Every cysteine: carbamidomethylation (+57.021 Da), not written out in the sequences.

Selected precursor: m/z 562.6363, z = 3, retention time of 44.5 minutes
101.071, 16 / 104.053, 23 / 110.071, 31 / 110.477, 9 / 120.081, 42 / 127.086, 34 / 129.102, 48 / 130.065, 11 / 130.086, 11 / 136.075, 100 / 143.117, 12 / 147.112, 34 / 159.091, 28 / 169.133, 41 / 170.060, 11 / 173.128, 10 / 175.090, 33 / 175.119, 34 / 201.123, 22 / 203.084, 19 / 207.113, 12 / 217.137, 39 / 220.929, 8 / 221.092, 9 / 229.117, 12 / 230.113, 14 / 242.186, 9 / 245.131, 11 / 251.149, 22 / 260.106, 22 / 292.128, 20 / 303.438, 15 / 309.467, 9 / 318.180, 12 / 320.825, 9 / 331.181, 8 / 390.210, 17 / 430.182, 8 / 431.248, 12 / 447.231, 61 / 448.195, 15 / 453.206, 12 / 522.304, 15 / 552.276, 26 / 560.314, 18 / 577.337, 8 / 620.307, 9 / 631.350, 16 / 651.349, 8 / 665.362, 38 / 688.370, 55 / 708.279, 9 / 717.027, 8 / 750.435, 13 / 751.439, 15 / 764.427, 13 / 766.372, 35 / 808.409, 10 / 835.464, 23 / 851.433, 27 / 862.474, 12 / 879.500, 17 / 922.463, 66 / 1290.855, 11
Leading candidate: SHDIVLVAYGALGSQR (0.99)
Modified residues: none
Bonds covered: 11 of 15
Precursor neutral mass: 1684.887 Da
Fragment assignments:
  175.119 y1
  390.210 y3
  447.231 y4
  560.314 y5
  631.350 y6
  688.370 y7
  851.433 y8
  922.463 y9
  453.206 b4
  552.276 b5
  665.362 b6
  764.427 b7
  835.464 b8
  292.128 internal AYG
  101.071 immonium Q
  110.071 immonium H
  136.075 immonium Y

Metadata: Enzyme: trypsin. Note that the instrument was Q Exactive HF-X.